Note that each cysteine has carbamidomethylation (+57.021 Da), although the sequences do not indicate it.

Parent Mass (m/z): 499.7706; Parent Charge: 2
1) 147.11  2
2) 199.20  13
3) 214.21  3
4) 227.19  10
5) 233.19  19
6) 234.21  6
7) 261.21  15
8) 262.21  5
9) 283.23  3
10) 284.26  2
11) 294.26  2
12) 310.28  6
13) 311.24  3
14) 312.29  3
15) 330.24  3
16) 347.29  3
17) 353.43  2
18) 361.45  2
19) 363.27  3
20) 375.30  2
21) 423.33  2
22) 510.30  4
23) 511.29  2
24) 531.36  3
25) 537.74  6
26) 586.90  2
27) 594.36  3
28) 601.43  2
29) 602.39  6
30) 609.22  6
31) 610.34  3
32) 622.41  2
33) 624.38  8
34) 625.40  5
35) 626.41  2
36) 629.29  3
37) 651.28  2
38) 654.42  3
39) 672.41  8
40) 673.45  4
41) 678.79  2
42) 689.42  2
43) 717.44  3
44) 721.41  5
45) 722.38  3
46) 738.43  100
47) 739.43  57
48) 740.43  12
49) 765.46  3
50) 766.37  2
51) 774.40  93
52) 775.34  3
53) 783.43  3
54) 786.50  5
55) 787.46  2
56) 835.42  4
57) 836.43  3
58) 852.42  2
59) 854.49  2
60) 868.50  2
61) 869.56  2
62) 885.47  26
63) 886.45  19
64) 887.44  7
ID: IFNNSLYK 0.99
Chemical formula: C47H71N11O13
Theoretical neutral mass: 997.5233 Da
Explained intensity: 54%
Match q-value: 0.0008
Protein: arsenite-transporting ATPase (B9G79_00875, A0A1Z3N410)
Protein positions: 101-108
Explained peaks:
  147.11 y1
  310.28 y2
  423.33 y3
  510.30 y4
  624.38 y5
  738.43 y6
  885.47 y7
  261.21 b2
  375.30 b3
  689.42 b6
  852.42 b7
  721.41 y6-NH3
  868.50 y7-NH3
  672.41 b6-NH3
  835.42 b7-NH3
  233.19 a2
  347.29 a3
  673.45 b6-NH3 13C
  722.38 y6-NH3 13C
  739.43 y6 13C
  886.45 y7 13C

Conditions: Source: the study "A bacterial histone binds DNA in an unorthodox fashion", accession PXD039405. Sample conditions: organism: Bdellovibrio bacteriovorus; material: cells; extract: sucrose gradient top fraction (soluble cytosolic proteins); method: LTQ Orbitrap Velos, CID, 120 min stepped gradient. Digestion: trypsin. Ion dissociation was performed by CID. Low-resolution MS/MS; allow 0.5 m/z on fragment masses.